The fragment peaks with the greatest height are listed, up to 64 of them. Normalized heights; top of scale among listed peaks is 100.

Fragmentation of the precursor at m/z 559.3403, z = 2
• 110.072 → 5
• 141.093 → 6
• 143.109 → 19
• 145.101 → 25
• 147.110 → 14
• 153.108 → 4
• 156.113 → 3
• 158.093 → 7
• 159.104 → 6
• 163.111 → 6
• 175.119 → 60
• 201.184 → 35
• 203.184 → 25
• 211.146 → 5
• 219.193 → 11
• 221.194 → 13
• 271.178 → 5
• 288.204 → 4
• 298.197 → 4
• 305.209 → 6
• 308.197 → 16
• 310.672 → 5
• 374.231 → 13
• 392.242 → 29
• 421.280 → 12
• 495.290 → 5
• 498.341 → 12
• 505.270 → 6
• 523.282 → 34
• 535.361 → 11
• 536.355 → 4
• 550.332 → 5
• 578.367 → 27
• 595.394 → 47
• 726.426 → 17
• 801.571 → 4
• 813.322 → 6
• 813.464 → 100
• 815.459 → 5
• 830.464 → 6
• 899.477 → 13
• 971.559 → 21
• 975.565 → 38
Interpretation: [iTRAQ8plex]-SMPPILR
Assignment confidence: confident, 98%
Alternative assignments: none close
Mods: an iTRAQ 8-plex tag on the N-terminus | Chemical formula: C43[13C]7H88N13[15N]O12S | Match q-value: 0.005 | Neutral mass: 1116.666 Da | Termini: one end was not made by the enzyme | Stretches of unproven order: P4-I5
Explained peaks:
- y1-17, 158.09
- y1, 175.12
- y2-17, 271.18
- y2, 288.20
- y5^2+, 298.20
- cleaved tag, 305.21
- PPI internal, 308.20
- b1, 392.24
- PPIL internal, 421.28
- a2, 495.29
- y4, 498.34
- b2-18, 505.27
- b2, 523.28
- precursor-18^2+, 550.33
- y5-17, 578.37
- y5, 595.39
- y6, 726.43
- b5, 830.46

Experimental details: Plasma/serum diluted in PBS, differential centrifugation, ultracentrifugation at 160,000 x g with 0.22 µm filtration to isolate sEVs; trypsin digestion, iTRAQ 8-plex labelling, two-dimensional LC, Q Exactive Orbitrap DDA top 20. Protein cleavage by trypsin. MS used: Q Exactive.